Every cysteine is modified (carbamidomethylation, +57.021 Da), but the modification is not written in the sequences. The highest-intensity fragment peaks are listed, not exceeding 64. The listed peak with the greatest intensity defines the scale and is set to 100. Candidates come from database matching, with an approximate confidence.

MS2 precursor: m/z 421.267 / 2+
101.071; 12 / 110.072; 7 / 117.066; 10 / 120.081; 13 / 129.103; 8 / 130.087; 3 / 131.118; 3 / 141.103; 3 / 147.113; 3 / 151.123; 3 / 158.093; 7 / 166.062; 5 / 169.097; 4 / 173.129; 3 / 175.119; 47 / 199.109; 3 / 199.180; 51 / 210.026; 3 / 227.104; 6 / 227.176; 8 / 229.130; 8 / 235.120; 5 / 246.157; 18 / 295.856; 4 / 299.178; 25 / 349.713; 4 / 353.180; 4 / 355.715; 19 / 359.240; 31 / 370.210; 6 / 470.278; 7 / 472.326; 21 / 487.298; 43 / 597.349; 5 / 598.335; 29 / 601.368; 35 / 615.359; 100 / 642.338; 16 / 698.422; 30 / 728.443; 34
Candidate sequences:
1) LLQQIAR	50%
2) LLQQLAR	50%
The sequence fits with Ile and with Leu.
Ions assigned, assuming the first: 615.359 -> y5 | 199.180 -> a2 | 175.119 -> y1 | 487.298 -> y4 | 728.443 -> y6 | 359.240 -> y3 | 598.335 -> y5-NH3 | 246.157 -> y2 | 101.071 -> Imm-Q | 227.176 -> b2 | 229.130 -> y2-NH3 | 470.278 -> y4-NH3 | 158.093 -> y1-NH3 | 370.210 -> int LQQ

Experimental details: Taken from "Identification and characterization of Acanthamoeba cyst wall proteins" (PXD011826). Taxonomy: Acanthamoeba castellanii str. Neff. Sample conditions: strain: Neff; material: purified mature cyst walls. Enzyme: trypsin.